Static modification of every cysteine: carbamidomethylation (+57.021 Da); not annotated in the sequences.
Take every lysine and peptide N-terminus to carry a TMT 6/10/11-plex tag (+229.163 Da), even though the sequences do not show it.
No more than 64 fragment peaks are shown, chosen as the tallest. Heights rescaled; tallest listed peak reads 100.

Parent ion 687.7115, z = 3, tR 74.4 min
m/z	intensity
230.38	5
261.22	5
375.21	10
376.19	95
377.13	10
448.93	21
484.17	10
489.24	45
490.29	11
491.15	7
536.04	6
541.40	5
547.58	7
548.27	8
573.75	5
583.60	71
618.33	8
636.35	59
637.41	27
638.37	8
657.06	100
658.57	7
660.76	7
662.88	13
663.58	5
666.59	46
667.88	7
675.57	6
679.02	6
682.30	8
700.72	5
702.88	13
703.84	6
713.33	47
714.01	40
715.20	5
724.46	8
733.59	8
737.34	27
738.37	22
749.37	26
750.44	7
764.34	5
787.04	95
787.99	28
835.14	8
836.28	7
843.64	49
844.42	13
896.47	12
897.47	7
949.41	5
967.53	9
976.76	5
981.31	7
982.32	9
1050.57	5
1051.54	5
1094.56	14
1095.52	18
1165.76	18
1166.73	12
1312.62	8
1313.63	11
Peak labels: 376.19 (y1 +K); 489.24 (y2 +L); 636.35 (y3 +M[+15.9949]); 749.37 (y4 +I); 375.21 (y4++); 896.47 (y5 +M[+15.9949]); 448.93 (y5++); 967.53 (y6 +A); 484.17 (y6++); 662.88 (y9++ +PFL); 737.34 (b4); 981.31 (b6 +PF); 1094.56 (b7 +L); 548.27 (b7++); 583.60 (b8++ +A); 1312.62 (b9 +M[+15.9949]); 657.06 (b9++); 713.33 (b10++ +I); 787.04 (b11++ +M[+15.9949]); 843.64 (b12++ +L); 618.33 (y3-H2O); 377.13 (y1 M+1); 490.29 (y2 M+1); 637.41 (y3 M+1); 750.44 (y4 M+1); 897.47 (y5 M+1)
First choice: ENTYPFLAM[+15.9949]IM[+15.9949]LK
Estimated probability: 99%
Formula: C89[13C]8H155N17[15N]2O25S2 | Theoretical neutral mass: 2060.1092 Da | Bonds covered: 8 of 12 | Species: Homo sapiens | Precursor neutral mass: 2060.113 Da | Residues whose order the peaks leave open: E1-Y4, P5-F6

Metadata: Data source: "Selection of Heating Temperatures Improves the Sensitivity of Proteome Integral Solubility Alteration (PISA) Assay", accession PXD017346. Species: Homo sapiens. Experimental condition: material: cell line lysate. Proteolysis: trypsin. Fragmentation by CID; spectra measured on Orbitrap Fusion. MS2 resolution: low (0.5 m/z tolerance).